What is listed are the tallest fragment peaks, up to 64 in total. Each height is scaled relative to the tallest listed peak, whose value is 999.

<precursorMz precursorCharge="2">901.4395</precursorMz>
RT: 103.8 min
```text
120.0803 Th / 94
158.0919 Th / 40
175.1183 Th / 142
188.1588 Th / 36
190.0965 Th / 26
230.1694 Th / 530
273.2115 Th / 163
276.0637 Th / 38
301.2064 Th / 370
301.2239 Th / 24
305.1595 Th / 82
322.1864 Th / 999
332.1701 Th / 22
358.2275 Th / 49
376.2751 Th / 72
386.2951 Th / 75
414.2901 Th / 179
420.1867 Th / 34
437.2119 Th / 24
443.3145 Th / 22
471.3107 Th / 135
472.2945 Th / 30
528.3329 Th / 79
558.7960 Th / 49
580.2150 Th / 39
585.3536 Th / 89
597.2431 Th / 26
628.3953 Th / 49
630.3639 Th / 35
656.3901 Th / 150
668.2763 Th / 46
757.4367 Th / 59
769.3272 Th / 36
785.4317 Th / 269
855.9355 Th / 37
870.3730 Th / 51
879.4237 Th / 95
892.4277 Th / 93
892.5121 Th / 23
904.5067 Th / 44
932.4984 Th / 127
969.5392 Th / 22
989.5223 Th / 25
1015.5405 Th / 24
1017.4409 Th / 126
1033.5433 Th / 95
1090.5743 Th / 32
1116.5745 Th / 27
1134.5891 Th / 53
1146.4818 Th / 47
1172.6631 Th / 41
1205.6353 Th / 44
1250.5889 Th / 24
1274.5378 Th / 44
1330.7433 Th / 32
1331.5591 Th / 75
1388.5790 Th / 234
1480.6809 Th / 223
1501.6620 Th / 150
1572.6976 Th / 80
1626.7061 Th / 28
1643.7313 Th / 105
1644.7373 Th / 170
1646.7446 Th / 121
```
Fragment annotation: 175.1183 = y1; 322.1864 = y2; 437.2119 = y3; 597.2431 = y4; 668.2763 = y5; 769.3272 = y6; 870.3730 = y7; 1017.4409 = y8; 1146.4818 = y9; 1274.5378 = y11; 1331.5591 = y12; 1388.5790 = y13; 1501.6620 = y14; 301.2064 = b1; 414.2901 = b2; 471.3107 = b3; 528.3329 = b4; 585.3536 = b5; 656.3901 = b6; 785.4317 = b7; 932.4984 = b8; 1033.5433 = b9; 1134.5891 = b10; 1205.6353 = b11; 1480.6809 = b13; 158.0919 = y1-NH3; 305.1595 = y2-NH3; 420.1867 = y3-NH3; 580.2150 = y4-NH3; 1015.5405 = b9-H2O; 1116.5745 = b10-H2O; 273.2115 = a1; 386.2951 = a2; 443.3145 = a3; 628.3953 = a6; 757.4367 = a7; 904.5067 = a8; 892.4277 = prec-H2O^2; 276.0637 = int C[+57.0215]D; 120.0803 = imm. F; 230.1694 = tag ion
Putative peptide: [+229.1629]-ALGGGAEFTTAC[+57.0215]DFR
ID confidence: firm
Modified residues: a TMT 6/10/11-plex tag on the N-terminus and carbamidomethylation on C12; Calculated mass: 1800.8668 Da; Precursor error: -1.3 ppm; Explained intensity: 82%; Bonds covered: 14 of 14; Residues whose order the peaks leave open: none

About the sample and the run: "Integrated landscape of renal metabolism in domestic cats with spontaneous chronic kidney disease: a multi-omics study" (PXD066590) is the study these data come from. The sample derives from Felis catus. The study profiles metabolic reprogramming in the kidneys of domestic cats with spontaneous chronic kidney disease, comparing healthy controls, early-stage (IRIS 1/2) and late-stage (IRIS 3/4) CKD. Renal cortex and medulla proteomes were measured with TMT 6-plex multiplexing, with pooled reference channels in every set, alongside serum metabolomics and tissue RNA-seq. Sample details: material: kidney cortex. Cleavage enzyme: trypsin. Spectrometer: Orbitrap Fusion Lumos.